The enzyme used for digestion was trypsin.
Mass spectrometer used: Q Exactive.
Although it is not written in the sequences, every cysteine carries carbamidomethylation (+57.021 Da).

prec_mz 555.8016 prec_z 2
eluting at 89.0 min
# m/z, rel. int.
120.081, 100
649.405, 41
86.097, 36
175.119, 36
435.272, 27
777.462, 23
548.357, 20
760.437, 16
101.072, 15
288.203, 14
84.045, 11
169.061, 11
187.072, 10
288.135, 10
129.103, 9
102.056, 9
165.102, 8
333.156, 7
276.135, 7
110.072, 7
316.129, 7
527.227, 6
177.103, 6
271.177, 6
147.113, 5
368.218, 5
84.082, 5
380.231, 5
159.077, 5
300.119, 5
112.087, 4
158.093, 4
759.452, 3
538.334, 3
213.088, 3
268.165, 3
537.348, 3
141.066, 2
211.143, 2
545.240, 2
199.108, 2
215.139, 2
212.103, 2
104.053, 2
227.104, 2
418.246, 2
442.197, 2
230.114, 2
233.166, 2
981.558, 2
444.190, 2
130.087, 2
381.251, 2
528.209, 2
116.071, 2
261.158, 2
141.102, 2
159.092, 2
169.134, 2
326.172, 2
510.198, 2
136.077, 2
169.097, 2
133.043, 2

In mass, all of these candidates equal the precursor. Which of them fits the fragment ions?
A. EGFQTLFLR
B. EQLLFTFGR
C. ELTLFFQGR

Select A (EGFQTLFLR).

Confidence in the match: 0.99
Fragment annotation: 84.045 = immonium E-H2O, 86.097 = immonium L/I, 101.072 = immonium Q, 102.056 = a1, 112.087 = immonium R-NH3, 120.081 = immonium F, 158.093 = y1-NH3, 159.077 = a2, 169.061 = b2-H2O, 175.119 = y1, 187.072 = b2, 212.103 = internal QT-H2O, 215.139 = internal TL, 230.114 = internal QT, 233.166 = internal LF-CO, 261.158 = internal LF, 271.177 = y2-NH3, 276.135 = internal FQ, 288.203 = y2, 316.129 = b3-H2O, 333.156 = internal GFQ, 380.231 = y6-H2O++, 418.246 = y3-NH3, 435.272 = y3, 444.190 = b4-H2O, 545.240 = b5-H2O, 548.357 = y4, 649.405 = y5, 759.452 = y6-H2O, 760.437 = y6-NH3, 777.462 = y6, 981.558 = y8